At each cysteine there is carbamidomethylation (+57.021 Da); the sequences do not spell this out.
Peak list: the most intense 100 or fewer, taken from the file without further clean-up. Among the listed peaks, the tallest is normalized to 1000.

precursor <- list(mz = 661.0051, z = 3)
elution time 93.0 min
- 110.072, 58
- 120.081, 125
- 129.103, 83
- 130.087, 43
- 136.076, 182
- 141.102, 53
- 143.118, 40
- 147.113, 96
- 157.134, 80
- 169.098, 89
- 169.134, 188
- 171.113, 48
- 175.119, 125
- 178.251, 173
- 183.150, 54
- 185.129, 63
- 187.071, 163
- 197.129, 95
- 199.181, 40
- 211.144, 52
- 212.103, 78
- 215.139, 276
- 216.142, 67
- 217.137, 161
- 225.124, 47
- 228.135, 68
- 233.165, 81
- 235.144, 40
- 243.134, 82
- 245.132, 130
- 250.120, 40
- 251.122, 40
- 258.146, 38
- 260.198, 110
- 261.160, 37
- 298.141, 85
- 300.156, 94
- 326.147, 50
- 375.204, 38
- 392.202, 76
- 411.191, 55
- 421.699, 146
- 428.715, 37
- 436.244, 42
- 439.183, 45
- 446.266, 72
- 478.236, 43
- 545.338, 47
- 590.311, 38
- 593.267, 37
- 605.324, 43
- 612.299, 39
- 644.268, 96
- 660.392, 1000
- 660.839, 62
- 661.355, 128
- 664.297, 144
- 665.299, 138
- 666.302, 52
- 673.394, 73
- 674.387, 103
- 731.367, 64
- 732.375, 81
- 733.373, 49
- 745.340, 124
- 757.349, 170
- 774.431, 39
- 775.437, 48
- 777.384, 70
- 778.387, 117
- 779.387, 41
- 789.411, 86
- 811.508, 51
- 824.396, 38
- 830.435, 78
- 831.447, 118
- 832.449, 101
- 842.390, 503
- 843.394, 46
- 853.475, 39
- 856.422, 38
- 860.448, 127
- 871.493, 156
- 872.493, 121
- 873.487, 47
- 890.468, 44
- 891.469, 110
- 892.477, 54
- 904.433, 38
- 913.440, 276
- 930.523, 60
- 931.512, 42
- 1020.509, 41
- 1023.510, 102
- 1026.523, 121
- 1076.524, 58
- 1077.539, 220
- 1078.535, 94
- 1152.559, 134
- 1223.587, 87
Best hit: HDLDYLVGLLPPEDQEK [very strong]
Chemical formula: C89H137N21O30; Calculated mass: 1979.9840 Da; Explained intensity: 22%; Cleavages seen: 8 of 16; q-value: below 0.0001; Measured neutral mass: 1979.993 Da; Stretches of unproven order: H1-Y5, P12-E16
Peak labels: 147.113 y1 +K, 745.340 y6, 842.390 y7 +P, 421.699 y7^2, 478.236 y8^2 +L, 644.268 b5, 757.349 b6 +L, 856.422 b7 +V, 428.715 b7^2, 913.440 b8 +G, 1026.523 b9 +L, 129.103 y1-H2O, 130.087 y1-NH3, 258.146 y2-H2O, 439.183 int. PPED, 110.072 H immonium, 136.076 Y immonium, 843.394 y7 13C
Likely also present: EIGELIADAMEK, charge 2, m/z 659.84; its peaks: 243.134 b2, 300.156 b3, 664.297 y6, 777.384 y7, 890.468 y8, 1076.524 y10

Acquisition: In terms of species, the sample is from Moorella thermoacetica ATCC 39073. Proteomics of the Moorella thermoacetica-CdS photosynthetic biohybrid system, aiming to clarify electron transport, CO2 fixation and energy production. Digest: trypsin. For these measurements the instrument was Orbitrap Fusion Lumos and fragmentation was done by HCD.